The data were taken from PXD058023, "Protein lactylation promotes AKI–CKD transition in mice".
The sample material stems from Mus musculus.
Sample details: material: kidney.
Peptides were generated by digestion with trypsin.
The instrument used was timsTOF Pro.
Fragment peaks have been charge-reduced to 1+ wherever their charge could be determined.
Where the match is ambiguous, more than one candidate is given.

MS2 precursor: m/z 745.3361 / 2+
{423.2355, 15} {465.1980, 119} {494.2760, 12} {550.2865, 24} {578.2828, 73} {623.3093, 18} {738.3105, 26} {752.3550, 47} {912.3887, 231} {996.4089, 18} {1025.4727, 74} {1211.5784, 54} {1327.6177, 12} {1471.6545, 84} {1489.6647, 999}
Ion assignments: 423.24 (y3+); 465.20 (b3+); 494.28 (y4+); 550.29 (a4+); 578.28 (b4+); 623.31 (y5+); 738.31 (b5+); 752.36 (y6+); 912.39 (y7+); 996.41 (b7+); 1025.47 (y8+); 1211.58 (y9+); 1489.66 (precursor+)
Putative peptide: YDK[Carboxymethyl]IC[Carbamidomethyl]EEAFTR
Assignment confidence: likely
Measured neutral mass: 1488.658 Da